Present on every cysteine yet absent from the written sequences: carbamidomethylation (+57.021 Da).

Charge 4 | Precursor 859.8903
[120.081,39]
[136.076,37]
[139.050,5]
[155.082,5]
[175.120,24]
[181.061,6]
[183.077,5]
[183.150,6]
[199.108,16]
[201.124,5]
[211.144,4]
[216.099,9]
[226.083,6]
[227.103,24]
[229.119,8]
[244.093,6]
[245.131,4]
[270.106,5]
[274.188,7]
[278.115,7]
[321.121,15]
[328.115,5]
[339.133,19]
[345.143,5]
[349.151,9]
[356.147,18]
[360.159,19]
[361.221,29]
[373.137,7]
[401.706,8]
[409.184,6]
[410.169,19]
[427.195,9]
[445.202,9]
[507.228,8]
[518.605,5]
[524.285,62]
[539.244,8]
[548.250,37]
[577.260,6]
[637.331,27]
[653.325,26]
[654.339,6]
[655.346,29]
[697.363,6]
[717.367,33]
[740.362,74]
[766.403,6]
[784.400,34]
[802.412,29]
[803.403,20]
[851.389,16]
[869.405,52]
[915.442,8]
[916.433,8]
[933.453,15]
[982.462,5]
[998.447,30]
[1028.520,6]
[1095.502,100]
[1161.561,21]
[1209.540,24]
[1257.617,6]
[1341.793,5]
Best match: QASSAPLFMLDLYNAMTNEENPEESEYSVR via the M+1 peak
Chance of being right: 0.80
Neutral mass: 3435.532 Da (M+1 peak)
Annotation: 1095.502 = y9, 740.362 = y6, 524.285 = y4, 869.405 = y7, 120.081 = imm. F, 136.076 = imm. Y, 548.250 = y9(2+), 784.400 = b8-18, 717.367 = int(PLFMLD), 998.447 = y8, 655.346 = b7, 802.412 = b8, 361.221 = y3, 637.331 = b7-18, 653.325 = y5, 1209.540 = y10, 227.103 = int(PE), 175.120 = y1, 1161.561 = b11, 360.159 = int(MLD), 356.147 = int(PEE), 199.108 = int(PE-28), 851.389 = y7-18, 933.453 = b9, 427.195 = b5-18, 445.202 = b5, 349.151 = int(YNA), 216.099 = int(TN), 915.442 = b9-18, 229.119 = int(LD), 507.228 = int(FMLD), 539.244 = y9-18(2+), 916.433 = b9-17, 278.115 = int(YN), 373.137 = int(NEE), 274.188 = y2, 183.150 = int(PL-28), 226.083 = int(NE-18), 244.093 = int(NE), 1257.617 = b12-17, 1028.520 = b10-18, 345.143 = int(TNE), 201.124 = int(LD-28), 270.106 = b3-17, 183.077 = b2-17, 211.144 = int(PL), 245.131 = int(ML)

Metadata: Taxonomy: Homo sapiens. Cleaved with trypsin. Fragmentation was done with HCD.